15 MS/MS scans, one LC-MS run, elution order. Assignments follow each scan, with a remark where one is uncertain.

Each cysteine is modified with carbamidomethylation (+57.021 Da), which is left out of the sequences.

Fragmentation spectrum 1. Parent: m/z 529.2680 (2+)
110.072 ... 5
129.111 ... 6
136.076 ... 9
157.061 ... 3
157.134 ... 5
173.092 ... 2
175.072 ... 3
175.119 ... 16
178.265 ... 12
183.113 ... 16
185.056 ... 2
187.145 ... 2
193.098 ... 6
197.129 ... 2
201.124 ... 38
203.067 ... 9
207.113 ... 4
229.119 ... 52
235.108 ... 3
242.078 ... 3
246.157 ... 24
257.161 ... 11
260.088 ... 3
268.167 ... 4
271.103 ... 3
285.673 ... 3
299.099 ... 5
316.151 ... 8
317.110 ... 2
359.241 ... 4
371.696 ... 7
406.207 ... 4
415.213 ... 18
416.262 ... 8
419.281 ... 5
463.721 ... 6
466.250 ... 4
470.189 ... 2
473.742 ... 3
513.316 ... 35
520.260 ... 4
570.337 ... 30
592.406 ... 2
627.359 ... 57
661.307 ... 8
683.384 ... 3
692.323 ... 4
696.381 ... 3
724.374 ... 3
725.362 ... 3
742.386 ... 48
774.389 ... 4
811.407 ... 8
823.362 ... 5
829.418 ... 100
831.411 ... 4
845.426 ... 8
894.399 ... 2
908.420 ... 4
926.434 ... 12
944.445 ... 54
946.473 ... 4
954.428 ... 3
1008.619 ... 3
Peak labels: internal DS-CO = 175.072, y1 = 175.119, internal DS-H2O = 185.056, a2 = 201.124, internal DS = 203.067, b2 = 229.119, internal SN[Deamidated]G-H2O = 242.078, y2 = 246.157, y5^2 = 257.161, internal SN[Deamidated]G = 260.088, internal PGI = 268.167, y6^2 = 285.673, b3 = 316.151, internal SN[Deamidated]GG = 317.110, y3 = 359.241, y8^2 = 371.696, y9-H2O^2 = 406.207, y9^2 = 415.213, y4 = 416.262, y10-H2O^2 = 463.721, b5-H2O = 470.189, y5 = 513.316, parent-H2O^2 = 520.260, y6 = 570.337, y7 = 627.359, y8-NH3 = 725.362, y8 = 742.386, y9-H2O = 811.407, y9 = 829.418, y10-H2O = 926.434, y10 = 944.445
Rank 1: LDSN[Deamidated]GGPGIAR
Confidence in the match: almost certain
Error: +1.4 ppm
Backbone bonds with an ion: 10 of 10
Organism: Rhizobium etli
Observed mass: 1056.521 Da

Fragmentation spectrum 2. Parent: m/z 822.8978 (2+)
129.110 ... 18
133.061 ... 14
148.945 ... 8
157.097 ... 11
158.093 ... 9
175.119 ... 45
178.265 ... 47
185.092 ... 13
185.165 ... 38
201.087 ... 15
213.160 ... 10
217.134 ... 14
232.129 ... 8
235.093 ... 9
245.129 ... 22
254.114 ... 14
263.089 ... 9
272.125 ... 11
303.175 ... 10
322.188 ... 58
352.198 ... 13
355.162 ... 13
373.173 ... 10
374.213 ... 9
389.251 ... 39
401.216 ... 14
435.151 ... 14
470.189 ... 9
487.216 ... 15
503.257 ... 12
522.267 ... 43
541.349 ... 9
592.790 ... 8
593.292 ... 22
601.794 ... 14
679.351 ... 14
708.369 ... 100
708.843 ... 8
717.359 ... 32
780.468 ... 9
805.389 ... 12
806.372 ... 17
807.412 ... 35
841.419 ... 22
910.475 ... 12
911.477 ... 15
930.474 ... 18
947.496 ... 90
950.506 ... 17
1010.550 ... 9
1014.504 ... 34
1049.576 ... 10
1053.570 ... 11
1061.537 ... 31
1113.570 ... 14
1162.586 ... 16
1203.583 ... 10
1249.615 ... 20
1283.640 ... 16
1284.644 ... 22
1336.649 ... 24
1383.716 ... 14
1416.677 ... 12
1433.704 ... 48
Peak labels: nothing assigned
Rank 1: no reliable match
Observed mass: 1643.781 Da

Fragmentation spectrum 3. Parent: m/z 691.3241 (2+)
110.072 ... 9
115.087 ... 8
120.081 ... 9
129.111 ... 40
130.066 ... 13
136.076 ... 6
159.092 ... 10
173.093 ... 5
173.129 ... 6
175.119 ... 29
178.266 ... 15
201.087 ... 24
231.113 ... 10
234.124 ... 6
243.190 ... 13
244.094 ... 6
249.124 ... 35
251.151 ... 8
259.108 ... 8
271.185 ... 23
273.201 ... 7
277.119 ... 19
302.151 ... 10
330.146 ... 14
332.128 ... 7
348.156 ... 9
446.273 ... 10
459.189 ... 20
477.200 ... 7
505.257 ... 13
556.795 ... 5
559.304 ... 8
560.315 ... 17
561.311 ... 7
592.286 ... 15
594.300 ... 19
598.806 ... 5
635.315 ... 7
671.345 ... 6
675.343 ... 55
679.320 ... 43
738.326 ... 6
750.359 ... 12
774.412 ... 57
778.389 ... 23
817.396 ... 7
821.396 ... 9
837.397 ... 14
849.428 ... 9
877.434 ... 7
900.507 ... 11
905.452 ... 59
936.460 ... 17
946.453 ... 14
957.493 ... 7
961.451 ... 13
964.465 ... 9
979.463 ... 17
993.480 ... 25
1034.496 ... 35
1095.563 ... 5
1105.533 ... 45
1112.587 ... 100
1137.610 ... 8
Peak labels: imm. F = 120.081, y1 = 175.119, a2 = 249.124, b2-H2O = 259.108, b2 = 277.119, b3-H2O = 330.146, internal AEM = 332.128, b3 = 348.156, y4 = 446.273, b4-H2O = 459.189, b4 = 477.200, y5 = 560.315, y6 = 675.343, y7 = 774.412, y8 = 905.452, y9 = 1034.496, y10 = 1105.533
Rank 1: EFAEMVN[Deamidated]NSALR
Confidence in the match: highly likely
Other possibilities: EFAEMVNN[Deamidated]SALR [less likely]
Error: -0.5 ppm
Backbone bonds with an ion: 8 of 11
Organism: Rhizobium etli
Observed mass: 1380.634 Da

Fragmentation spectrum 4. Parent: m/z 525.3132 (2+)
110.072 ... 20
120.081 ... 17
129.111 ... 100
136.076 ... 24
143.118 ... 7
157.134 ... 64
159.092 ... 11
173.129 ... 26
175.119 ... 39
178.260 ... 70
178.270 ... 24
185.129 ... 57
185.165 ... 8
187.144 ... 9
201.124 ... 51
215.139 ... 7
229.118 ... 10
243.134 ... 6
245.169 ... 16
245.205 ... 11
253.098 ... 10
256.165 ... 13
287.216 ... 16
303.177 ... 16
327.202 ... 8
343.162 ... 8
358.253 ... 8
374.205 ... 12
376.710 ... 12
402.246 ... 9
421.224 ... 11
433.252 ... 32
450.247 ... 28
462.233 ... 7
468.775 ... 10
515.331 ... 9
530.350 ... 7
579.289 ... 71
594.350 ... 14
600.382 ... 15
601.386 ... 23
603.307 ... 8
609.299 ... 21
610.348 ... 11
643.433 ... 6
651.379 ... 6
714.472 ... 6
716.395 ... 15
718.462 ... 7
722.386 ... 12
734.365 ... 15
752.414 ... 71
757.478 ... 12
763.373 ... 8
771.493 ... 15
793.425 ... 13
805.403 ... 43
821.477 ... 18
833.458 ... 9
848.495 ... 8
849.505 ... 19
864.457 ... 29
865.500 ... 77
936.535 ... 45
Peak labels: nothing assigned
Rank 1: unassigned
Observed mass: 1048.612 Da

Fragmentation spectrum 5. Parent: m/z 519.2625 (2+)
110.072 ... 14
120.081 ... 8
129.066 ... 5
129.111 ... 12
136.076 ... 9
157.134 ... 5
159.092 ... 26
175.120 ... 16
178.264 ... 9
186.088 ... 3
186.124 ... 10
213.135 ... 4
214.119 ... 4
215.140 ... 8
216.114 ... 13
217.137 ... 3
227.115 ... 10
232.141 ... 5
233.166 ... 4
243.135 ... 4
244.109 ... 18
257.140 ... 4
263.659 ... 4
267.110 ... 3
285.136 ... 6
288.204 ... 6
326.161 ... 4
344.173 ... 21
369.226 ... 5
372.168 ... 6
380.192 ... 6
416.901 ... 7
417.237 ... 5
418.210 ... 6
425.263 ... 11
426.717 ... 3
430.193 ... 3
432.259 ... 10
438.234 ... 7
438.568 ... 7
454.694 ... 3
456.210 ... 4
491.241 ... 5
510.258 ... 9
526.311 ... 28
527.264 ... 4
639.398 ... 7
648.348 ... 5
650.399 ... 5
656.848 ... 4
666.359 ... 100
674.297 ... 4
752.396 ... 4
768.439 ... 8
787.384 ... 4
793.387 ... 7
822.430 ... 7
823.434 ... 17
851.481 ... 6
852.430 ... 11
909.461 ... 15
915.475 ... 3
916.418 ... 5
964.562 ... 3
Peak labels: imm. F = 120.081, b2 = 129.066, imm. W = 159.092, y1 = 175.120, b3 = 186.088, y2 = 232.141, a4 = 344.173, b4 = 372.168, y7-NH3^2 = 418.210, y4 = 432.259, parent-H2O^2 = 510.258, y6-H2O = 648.348, y6 = 666.359, y8 = 909.461
Rank 1: GAGWFSSIGR
Confidence in the match: almost certain
Error: +1.4 ppm
Backbone bonds with an ion: 6 of 9
Organism: Rhizobium etli
Observed mass: 1036.510 Da

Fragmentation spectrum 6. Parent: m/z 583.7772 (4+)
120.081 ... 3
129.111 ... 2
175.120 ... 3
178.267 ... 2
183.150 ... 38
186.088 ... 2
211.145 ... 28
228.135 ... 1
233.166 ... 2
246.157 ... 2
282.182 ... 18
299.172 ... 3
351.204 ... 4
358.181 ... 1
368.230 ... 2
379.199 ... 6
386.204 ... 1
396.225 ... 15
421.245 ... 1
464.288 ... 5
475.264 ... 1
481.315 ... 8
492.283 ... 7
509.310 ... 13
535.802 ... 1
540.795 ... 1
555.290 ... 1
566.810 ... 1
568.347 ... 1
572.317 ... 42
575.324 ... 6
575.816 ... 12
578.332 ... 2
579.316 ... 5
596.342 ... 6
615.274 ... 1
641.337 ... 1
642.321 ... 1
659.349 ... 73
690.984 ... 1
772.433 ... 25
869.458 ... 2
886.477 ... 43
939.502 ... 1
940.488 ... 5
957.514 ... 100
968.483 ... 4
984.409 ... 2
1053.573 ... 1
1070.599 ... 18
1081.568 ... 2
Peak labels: nothing assigned
Rank 1: no reliable match
Observed mass: 2331.080 Da

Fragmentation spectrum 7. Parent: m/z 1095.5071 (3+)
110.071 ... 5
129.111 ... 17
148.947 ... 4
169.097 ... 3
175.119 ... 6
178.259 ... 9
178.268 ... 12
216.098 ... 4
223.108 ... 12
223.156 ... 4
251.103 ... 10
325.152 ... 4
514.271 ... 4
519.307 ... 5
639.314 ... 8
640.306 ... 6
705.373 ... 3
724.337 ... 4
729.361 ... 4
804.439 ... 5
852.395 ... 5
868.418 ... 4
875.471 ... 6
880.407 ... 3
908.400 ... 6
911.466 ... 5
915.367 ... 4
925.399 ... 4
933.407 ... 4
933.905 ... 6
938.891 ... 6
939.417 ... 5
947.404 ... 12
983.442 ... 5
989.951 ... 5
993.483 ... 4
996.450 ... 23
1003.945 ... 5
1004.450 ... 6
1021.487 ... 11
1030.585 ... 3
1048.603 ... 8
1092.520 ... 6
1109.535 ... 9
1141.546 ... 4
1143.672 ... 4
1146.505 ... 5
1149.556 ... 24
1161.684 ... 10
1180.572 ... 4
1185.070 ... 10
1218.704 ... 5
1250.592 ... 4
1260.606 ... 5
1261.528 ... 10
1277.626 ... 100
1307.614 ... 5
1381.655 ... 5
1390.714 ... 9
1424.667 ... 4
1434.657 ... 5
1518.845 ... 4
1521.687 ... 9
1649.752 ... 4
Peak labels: imm. H = 110.071, internal AP = 169.097, y1 = 175.119, internal QS = 216.098, a2 = 223.108, b2 = 251.103, y14^2 = 639.314, y7 = 724.337, y9 = 852.395, b8 = 915.367, b17-NH3^2 = 938.891, b17^2 = 947.404, y20^2 = 993.483, y11 = 996.450, b18^2 = 1003.945, b18^2 iso1 = 1004.450, y12 = 1109.535, y23^2 = 1149.556, y13 = 1180.572, y24^2 = 1185.070, y25^2 = 1250.592, y14-NH3 = 1260.606, y14 = 1277.626, y26^2 = 1307.614, y15 = 1390.714, y28^2 = 1424.667
Rank 1: SYGQSFNMAPTNHSSFHIPAIGSGAGYGGQSR isolated at M+1
Confidence in the match: almost certain
Backbone bonds with an ion: 15 of 31
Organism: Rhizobium etli
Observed mass: 3283.499 Da (M+1 peak)

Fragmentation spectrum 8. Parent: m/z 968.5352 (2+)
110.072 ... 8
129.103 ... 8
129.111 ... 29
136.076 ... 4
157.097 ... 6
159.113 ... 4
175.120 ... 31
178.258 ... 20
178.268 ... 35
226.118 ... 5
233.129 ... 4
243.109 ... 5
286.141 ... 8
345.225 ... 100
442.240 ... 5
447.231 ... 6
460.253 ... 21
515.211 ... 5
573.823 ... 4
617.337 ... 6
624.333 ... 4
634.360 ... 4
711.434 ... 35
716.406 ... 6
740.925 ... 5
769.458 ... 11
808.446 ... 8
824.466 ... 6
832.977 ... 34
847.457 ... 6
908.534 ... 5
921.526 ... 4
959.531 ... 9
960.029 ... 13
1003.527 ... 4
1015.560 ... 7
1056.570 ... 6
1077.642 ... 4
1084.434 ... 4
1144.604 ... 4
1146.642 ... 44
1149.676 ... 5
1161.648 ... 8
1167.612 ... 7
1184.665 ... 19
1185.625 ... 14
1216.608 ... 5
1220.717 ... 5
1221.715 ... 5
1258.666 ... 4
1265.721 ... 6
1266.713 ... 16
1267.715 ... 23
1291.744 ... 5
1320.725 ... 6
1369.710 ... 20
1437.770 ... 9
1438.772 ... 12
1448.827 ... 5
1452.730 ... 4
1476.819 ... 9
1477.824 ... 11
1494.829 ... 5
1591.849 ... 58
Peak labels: a2 = 129.103, b2 = 157.097, y1 = 175.120, internal LN[Deamidated]G = 286.141, y3 = 345.225, y4-H2O = 442.240, y4 = 460.253, b5 = 515.211, y13^2 = 711.434, y7 = 769.458, y15-NH3^2 = 824.466, y15^2 = 832.977, y8-NH3 = 908.534, parent-H2O^2 = 959.531, parent-NH3^2 = 960.029, y10-NH3 = 1149.676, b11 = 1167.612, y11-NH3 = 1220.717, y11-NH3 iso1 = 1221.715, y12-NH3 = 1291.744, a14 = 1448.827, b14 = 1476.819, b14 iso1 = 1477.824, b15 = 1591.849
Rank 1: VGDQDIAAQIRPVLN[Deamidated]GLR
Confidence in the match: highly likely
Error: +1.1 ppm
Backbone bonds with an ion: 7 of 17
Organism: Rhizobium etli
Observed mass: 1935.056 Da

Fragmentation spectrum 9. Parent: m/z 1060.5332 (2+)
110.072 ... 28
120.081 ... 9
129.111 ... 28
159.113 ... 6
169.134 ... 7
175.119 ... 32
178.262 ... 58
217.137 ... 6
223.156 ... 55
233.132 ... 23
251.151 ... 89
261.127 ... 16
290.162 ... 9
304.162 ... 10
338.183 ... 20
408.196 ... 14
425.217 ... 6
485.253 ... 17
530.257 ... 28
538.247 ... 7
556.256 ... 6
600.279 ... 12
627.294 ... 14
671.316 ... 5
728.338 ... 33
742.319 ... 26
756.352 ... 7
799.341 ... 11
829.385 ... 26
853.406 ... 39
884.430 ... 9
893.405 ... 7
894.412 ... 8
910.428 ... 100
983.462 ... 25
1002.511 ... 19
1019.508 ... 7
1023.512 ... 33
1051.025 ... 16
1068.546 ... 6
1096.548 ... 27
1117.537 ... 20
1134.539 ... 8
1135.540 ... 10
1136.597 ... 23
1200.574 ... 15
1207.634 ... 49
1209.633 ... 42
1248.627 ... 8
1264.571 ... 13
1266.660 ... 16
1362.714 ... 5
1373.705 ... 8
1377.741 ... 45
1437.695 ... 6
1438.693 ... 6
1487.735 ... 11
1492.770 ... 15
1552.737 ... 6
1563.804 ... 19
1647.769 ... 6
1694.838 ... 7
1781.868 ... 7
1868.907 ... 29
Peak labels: imm. H = 110.072, y1 = 175.119, a2 = 223.156, b2 = 251.151, y2 = 304.162, b3 = 338.183, b4 = 425.217, y4 = 530.257, b5-H2O = 538.247, b5 = 556.256, b6 = 627.294, b7 = 742.319, y6 = 756.352, b8 = 799.341, y7 = 853.406, y8-NH3 = 893.405, b9-H2O = 894.412, y8 = 910.428, b10 = 983.462, y9 = 1023.512, parent-H2O^2 = 1051.025, a11 = 1068.546, b11 = 1096.548, y10 = 1136.597, y11 = 1207.634, b12 = 1209.633, b13 = 1266.660, y13 = 1377.741, y14 = 1492.770, y15 = 1563.804, y16 = 1694.838, y17 = 1781.868, y18 = 1868.907
Rank 1: HLSSMADGIALIGPPEPEER isolated at M+1
Confidence in the match: almost certain
Backbone bonds with an ion: 16 of 19
Organism: Rhizobium etli
Observed mass: 2119.052 Da (M+1 peak)

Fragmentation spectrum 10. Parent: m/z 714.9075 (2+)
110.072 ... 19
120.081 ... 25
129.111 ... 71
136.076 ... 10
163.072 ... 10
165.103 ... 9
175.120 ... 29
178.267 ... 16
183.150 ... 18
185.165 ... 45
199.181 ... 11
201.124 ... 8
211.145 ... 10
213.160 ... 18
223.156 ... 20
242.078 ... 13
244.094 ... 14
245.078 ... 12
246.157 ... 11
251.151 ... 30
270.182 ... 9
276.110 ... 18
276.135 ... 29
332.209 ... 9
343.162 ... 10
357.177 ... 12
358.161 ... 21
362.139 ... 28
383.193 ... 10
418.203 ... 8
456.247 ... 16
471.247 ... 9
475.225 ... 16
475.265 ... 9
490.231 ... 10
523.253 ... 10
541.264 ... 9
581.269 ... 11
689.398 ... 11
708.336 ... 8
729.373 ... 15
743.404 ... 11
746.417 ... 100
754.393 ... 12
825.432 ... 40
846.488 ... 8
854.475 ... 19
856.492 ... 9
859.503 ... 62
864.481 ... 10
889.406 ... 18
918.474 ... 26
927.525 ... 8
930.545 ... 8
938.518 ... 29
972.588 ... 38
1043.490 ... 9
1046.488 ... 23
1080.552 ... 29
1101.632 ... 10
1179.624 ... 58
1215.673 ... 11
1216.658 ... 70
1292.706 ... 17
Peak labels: y1 = 175.120, a2 = 185.165, b2 = 213.160, internal N[Deamidated]EL = 358.161, internal N[Deamidated]ELI = 471.247, y4 = 475.265, y6 = 689.398, y7 = 746.417, y8 = 859.503, y9 = 972.588, y10 = 1101.632, y11 = 1216.658
Rank 1: IVN[Deamidated]ELIGTISNVR
Confidence in the match: almost certain
Error: +1.4 ppm
Backbone bonds with an ion: 8 of 12
Organism: Rhizobium etli
Observed mass: 1427.800 Da

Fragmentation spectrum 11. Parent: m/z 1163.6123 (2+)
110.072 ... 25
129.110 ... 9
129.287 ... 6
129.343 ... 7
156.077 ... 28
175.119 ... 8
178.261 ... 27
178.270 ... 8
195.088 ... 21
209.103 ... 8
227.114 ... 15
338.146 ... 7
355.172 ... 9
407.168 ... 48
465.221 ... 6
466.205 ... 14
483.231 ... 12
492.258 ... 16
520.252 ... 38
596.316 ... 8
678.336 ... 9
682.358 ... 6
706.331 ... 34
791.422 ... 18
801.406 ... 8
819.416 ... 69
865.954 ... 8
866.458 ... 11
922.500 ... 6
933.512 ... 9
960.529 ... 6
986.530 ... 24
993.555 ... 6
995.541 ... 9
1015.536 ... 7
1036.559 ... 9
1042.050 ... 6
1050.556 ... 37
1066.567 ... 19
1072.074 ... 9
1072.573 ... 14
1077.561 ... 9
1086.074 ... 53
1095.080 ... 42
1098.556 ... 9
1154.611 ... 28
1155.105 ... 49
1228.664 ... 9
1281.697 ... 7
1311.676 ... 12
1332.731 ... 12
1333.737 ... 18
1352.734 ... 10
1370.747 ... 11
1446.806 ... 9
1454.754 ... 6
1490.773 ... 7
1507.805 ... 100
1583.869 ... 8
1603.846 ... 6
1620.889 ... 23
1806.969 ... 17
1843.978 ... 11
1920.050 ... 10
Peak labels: imm. H = 110.072, y1 = 156.077, b2 = 195.088, y2-H2O = 209.103, y2 = 227.114, y3-NH3 = 338.146, y3 = 355.172, b4 = 407.168, y4-H2O = 465.221, y4-NH3 = 466.205, y4 = 483.231, a5 = 492.258, b5 = 520.252, y5 = 596.316, a6 = 678.336, b6 = 706.331, a7 = 791.422, b7-H2O = 801.406, b7 = 819.416, b15^2 = 865.954, b15^2 iso1 = 866.458, b16^2 = 922.500, y16^2 = 960.529, b17^2 = 986.530, b9 = 1015.536, b18-NH3^2 = 1042.050, b18^2 = 1050.556, y18^2 = 1066.567, b19-NH3^2 = 1077.561, b19^2 = 1086.074, y19^2 = 1095.080, y9 = 1098.556, parent-H2O^2 = 1154.611, parent-NH3^2 = 1155.105, b11 = 1228.664, y11 = 1311.676, b13 = 1454.754, y13-NH3 = 1490.773, y13 = 1507.805, y14 = 1620.889, y15 = 1806.969, b16 = 1843.978, y16 = 1920.050
Rank 1: HGPDIWLPVGRPEYLIQQAH
Confidence in the match: almost certain
Error: +3.5 ppm
Backbone bonds with an ion: 14 of 19
Organism: Rhizobium etli
Observed mass: 2325.210 Da

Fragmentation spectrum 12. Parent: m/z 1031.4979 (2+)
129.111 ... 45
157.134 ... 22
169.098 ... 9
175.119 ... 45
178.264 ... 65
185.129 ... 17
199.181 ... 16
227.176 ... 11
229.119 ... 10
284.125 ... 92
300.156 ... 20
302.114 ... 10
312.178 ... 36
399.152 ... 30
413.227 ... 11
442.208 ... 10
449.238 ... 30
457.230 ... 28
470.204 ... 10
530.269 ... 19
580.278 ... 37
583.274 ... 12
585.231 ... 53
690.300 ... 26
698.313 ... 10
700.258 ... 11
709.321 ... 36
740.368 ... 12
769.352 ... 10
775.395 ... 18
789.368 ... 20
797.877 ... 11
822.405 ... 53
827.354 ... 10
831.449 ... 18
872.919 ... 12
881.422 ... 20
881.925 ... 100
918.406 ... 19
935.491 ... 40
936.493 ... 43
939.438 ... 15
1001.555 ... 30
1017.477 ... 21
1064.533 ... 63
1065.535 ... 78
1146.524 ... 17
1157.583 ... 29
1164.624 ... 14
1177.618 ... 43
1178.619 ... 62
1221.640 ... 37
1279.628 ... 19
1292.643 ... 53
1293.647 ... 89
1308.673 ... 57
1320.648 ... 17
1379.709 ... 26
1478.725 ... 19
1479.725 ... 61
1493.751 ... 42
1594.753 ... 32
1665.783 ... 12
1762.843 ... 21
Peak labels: a2 = 157.134, y1 = 175.119, b2 = 185.129, internal DPA = 284.125, b3 = 300.156, y2 = 312.178, internal DPAD = 399.152, y3 = 449.238, internal PADW = 470.204, y4 = 580.278, b6 = 583.274, internal PADWD = 585.231, internal PADWDI = 698.313, y5 = 709.321, b7 = 769.352, y6 = 822.405, y14-NH3^2 = 872.919, y14^2 = 881.422, y14^2 iso1 = 881.925, y7 = 935.491, y7 iso1 = 936.493, y8 = 1064.533, y8 iso1 = 1065.535, y9 = 1177.618, y9 iso1 = 1178.619, y10 = 1292.643, y10 iso1 = 1293.647, y11 = 1478.725, y11 iso1 = 1479.725, b14-H2O = 1594.753
Rank 1: ALDPADWDIEILEMHHR isolated at M+1
Confidence in the match: almost certain
Backbone bonds with an ion: 13 of 16
Organism: Rhizobium etli
Observed mass: 2060.981 Da (M+1 peak)

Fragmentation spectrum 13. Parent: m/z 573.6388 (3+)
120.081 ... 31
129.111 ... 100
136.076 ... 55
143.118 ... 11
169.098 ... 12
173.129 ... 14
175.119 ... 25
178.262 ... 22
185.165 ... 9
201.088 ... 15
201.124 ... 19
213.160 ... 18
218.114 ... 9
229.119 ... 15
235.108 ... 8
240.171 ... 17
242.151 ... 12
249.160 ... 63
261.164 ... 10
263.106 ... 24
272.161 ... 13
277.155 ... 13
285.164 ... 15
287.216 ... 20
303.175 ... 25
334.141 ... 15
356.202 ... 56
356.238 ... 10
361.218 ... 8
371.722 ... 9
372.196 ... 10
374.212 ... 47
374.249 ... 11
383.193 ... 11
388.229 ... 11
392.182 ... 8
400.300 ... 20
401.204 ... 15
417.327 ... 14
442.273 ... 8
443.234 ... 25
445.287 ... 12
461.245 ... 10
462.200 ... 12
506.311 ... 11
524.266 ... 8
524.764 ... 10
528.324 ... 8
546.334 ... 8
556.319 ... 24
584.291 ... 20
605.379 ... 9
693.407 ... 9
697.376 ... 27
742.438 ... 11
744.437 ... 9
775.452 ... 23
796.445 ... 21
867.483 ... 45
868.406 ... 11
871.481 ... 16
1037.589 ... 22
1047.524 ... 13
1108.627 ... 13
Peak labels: imm. F = 120.081, imm. Y = 136.076, y1 = 175.119, internal AGI = 242.151, a2 = 249.160, b2 = 277.155, internal DFA = 334.141, b3 = 392.182, y5 = 584.291, y6 = 697.376, y7 = 796.445, y8 = 867.483, y10 = 1037.589, y11 = 1108.627
Rank 1: YIDFAAGIAVLNTGHR isolated at M+1
Confidence in the match: almost certain
Backbone bonds with an ion: 9 of 15
Organism: Rhizobium etli
Observed mass: 1717.895 Da (M+1 peak)

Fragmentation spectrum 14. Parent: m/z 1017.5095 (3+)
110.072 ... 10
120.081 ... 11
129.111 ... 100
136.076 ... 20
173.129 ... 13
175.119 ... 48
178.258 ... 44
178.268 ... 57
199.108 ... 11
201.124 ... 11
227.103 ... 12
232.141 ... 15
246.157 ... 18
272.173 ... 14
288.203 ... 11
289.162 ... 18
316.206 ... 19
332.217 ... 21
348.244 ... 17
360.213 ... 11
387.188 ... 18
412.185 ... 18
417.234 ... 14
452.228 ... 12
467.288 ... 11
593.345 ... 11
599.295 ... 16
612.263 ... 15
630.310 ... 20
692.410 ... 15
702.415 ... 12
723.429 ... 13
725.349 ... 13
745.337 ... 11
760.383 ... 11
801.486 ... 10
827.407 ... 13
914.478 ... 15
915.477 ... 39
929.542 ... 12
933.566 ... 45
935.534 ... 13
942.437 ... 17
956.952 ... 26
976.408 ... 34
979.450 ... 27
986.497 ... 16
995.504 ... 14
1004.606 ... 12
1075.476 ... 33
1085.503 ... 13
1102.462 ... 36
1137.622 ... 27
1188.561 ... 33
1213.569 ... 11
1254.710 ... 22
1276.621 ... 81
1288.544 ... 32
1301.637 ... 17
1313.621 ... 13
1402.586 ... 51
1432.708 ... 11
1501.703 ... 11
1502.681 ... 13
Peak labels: imm. H = 110.072, imm. F = 120.081, imm. Y = 136.076, y1 = 175.119, y2 = 246.157, b6 = 593.345, b7 = 692.410, b10 = 935.534, y9 = 979.450, b21^2 = 986.497, y12 = 1276.621, y14 = 1432.708
Rank 1: HLVSGVVSGVGGYGNSFGVPTVGGEVEFDAR isolated at M+1
Confidence in the match: highly likely
Backbone bonds with an ion: 9 of 30
Organism: Rhizobium etli
Observed mass: 3049.507 Da (M+1 peak)

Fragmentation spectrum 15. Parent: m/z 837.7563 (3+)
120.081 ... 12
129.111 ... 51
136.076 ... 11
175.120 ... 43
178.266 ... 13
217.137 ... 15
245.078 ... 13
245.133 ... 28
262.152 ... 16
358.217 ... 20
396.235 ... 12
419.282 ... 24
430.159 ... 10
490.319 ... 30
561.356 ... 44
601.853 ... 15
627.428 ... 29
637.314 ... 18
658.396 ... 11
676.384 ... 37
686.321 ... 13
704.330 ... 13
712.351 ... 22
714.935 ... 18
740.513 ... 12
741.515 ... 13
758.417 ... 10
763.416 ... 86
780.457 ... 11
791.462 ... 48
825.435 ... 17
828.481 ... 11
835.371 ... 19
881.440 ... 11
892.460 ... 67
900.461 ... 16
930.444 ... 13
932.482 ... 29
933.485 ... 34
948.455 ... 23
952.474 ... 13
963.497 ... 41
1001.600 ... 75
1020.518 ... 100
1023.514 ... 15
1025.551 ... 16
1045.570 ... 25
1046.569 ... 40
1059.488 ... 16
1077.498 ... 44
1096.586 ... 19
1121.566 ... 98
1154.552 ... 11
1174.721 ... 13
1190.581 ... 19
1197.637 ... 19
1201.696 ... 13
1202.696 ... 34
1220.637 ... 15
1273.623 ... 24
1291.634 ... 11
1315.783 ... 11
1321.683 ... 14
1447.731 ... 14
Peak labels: imm. F = 120.081, imm. Y = 136.076, y1 = 175.120, y7 = 881.440, b8 = 900.461, b17-NH3^2 = 930.444, y8 = 952.474, y9 = 1023.514, b10 = 1096.586, y10 = 1154.552
Rank 1: YRPLPGTDPVQMMAAFTELTDR isolated at M+2
Confidence in the match: about even
Other possibilities: YRPIPGTDPVQMMAAFTELTDR isolated at M+2 [about even]
Observed mass: 2510.247 Da (M+2 peak)

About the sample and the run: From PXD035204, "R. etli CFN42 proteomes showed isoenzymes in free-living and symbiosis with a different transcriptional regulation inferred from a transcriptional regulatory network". The biological source of the sample is Rhizobium etli CFN 42. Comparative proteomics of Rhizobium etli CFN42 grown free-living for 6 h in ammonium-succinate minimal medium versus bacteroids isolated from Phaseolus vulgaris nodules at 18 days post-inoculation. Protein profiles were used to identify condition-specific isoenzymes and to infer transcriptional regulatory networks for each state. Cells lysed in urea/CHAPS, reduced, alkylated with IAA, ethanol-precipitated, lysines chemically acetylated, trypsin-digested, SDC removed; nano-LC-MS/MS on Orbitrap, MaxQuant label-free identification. Digestion: trypsin. Data were collected with HCD fragmentation on LTQ.